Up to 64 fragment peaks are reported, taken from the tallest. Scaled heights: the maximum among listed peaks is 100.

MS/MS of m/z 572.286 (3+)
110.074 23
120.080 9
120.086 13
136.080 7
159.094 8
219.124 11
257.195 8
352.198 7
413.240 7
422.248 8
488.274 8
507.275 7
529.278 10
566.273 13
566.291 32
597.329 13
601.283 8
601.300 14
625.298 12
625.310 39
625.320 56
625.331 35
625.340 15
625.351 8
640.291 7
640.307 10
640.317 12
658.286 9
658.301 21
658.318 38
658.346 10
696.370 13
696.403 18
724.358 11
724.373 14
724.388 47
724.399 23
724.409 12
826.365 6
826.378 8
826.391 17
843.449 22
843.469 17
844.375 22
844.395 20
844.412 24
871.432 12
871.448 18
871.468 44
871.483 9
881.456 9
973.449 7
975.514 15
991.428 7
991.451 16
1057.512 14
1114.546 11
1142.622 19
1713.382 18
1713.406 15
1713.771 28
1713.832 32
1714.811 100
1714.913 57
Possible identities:
1) SPFRHVFWGSGSHTL [0.90]
Matched intensity: 29%; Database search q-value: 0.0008; Organism: Homo sapiens; Neutral mass: 1713.836 Da; Residues whose order the peaks leave open: S1-H5, S10-L15
What each peak is: 625.320 b5, 724.388 b6, 658.318 y7, 566.291 precursor-H2O+++, 110.074 Imm-H, 844.395 y8, 871.448 b7, 991.451 y9, 601.300 y6, 597.329 a5, 1114.546 b9, 529.278 b8++, 640.307 y7-H2O, 120.080 Imm-F, 159.094 Imm-W, 826.378 y8-H2O, 352.198 y3-H2O, 973.449 y9-H2O

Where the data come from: Derived from Homo sapiens. The sample: run type: fraction series; strain: IHW09052; material: HLA-homozygous B lymphoblastoid cells; medium: RPMI with 15% fetal bovine serum and sodium pyruvate; extract: HLA-DQ-bound peptides (SPVL3 antibody affinity eluate); fraction: RP-HPLC fraction 22. No protease digestion was performed before the peptides were measured. The mass spectrometer was TripleTOF 5600.